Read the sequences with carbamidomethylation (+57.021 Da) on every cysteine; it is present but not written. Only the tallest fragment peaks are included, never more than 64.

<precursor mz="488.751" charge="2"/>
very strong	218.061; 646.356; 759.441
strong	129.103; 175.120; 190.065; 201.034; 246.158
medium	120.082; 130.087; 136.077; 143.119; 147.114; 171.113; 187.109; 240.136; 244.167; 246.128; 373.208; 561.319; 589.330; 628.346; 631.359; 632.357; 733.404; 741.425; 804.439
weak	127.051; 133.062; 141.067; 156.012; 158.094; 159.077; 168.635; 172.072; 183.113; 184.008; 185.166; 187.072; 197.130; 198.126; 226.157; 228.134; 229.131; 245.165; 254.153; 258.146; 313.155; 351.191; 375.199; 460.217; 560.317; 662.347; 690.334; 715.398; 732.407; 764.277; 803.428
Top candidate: GCIGTLEAR (confidence 99%)
Calculated mass: 975.4808 Da; Bonds covered: 6 of 8; Protein match: Uncharacterized protein At2g38710 (At2g38710, Q9ZVJ2); Neutral mass: 975.487 Da; Residues whose order the peaks leave open: G1-C2, T5-L6
Peak labels:
ion	m/z
y1	175.120
y2	246.158
y3	375.199
y5	589.330
y6	646.356
y7	759.441
b2	218.061
y1-NH3	158.094
y2-NH3	229.131
y6-H2O	628.346
y7-H2O	741.425
a2	190.065
internal GT-H2O	141.067
internal IG-CO	143.119
internal GT	159.077
internal IG	171.113

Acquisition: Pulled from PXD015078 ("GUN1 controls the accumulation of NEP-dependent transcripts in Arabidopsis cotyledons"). Species sampled: Arabidopsis thaliana. The sample: strain: Col-0; genotype: wild type; material: seedlings (cotyledons); treatment: lincomycin; time: 6 days after sowing; extract: soluble protein fraction. Peptides were generated by digestion with trypsin. Mass spectrometer used: Q Exactive.